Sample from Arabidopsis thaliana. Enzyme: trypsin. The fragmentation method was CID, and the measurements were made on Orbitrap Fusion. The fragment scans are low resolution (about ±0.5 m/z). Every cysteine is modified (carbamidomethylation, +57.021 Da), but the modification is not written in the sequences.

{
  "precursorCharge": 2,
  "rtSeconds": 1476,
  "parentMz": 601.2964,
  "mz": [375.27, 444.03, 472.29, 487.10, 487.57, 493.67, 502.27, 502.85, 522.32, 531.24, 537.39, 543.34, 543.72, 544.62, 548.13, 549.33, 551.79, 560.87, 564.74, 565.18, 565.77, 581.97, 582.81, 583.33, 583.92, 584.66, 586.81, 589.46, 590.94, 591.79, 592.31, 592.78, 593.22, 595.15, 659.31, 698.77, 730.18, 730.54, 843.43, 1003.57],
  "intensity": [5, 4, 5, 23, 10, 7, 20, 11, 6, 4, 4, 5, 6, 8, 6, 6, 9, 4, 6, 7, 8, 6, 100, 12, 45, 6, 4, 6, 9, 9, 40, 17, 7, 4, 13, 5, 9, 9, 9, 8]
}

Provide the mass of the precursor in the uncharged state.
First m/z − 1.00728, then × 2: 1200.578 Da.

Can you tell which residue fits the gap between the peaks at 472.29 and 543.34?
A gap of 71.05 fits alanine (A), residue mass 71.04.

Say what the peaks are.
[(522.32, "y5"), (659.31, "y6"), (730.54, "y7"), (843.43, "y8"), (1003.57, "y9"), (502.27, "y9^2+"), (551.79, "y10^2+"), (472.29, "b4"), (543.34, "b5"), (592.31, "precursor-18^2+")]

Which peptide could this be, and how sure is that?
1) VVCLAHCSGAK [almost certain]

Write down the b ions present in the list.
b4 and b5.

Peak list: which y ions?
y5, y6, y7, y8, y9 and y10.

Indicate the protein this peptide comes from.
Glutathione gamma-glutamylcysteinyltransferase 1 (PCS1, Q9S7Z3), residues 107 to 117 (shared; other genes: 1).